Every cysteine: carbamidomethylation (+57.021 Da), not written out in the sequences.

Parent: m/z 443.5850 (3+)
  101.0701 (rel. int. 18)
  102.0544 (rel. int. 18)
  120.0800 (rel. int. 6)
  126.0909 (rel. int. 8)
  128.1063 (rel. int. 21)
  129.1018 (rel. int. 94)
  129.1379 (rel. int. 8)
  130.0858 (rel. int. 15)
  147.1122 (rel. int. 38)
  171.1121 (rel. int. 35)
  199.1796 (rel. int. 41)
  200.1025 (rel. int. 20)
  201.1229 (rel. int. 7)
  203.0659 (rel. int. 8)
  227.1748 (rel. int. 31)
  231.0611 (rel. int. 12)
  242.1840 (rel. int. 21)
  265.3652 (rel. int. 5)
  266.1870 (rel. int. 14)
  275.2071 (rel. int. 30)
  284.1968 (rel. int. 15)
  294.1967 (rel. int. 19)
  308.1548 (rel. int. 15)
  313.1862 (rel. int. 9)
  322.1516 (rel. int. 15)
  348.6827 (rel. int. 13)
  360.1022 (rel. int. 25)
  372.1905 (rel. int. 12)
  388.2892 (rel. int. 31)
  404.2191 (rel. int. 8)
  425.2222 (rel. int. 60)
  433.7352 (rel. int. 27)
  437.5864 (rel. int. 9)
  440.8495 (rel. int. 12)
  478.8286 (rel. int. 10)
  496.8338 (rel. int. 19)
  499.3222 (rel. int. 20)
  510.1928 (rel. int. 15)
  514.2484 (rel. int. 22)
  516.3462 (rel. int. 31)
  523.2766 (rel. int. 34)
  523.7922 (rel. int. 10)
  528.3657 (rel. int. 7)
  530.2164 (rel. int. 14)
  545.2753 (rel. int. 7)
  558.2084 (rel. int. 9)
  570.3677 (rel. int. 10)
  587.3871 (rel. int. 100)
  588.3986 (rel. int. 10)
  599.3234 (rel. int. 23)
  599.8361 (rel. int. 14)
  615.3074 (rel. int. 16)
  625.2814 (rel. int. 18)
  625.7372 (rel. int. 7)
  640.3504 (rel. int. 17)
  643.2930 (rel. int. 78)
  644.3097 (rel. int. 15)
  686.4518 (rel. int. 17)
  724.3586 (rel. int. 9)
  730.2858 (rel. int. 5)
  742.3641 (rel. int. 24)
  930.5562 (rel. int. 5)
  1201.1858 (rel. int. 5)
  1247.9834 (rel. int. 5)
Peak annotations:
ion	m/z
y1	147.11
y2	275.21
y3	388.29
y4	516.35
y5	587.39
y5(2+)	294.20
y6	686.45
y9(2+)	523.28
b2	284.20
b4	514.25
b5	643.29
b5(2+)	322.15
b6	742.36
y1-H2O	129.10
y1-NH3	130.09
y4-NH3	499.32
y5-NH3	570.37
b2-H2O	266.19
b5-H2O	625.28
b6-H2O	724.36
a1	128.11
precursor-H2O(3+)	437.59
int(VA)	171.11
int(AQ)	200.10
int(DD-CO)	203.07
int(DD)	231.06
int(LK)	242.18
int(AQL)	313.19
int(DDE)	360.10
Q immonium	101.07
E immonium	102.05
Call: (+42.01)-LKDDEVAQLKK (0.99)
Modified residues: acetylation on the N-terminus; Precursor mass error: -1.2 ppm; Bond coverage: 8 of 10; Protein: L-lactate dehydrogenase B chain (LDHB, P07195); Residues: 309-319; Species: Homo sapiens

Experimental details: organism=Homo sapiens. Enzymatic digestion was performed using trypsin. Dissociation method: HCD.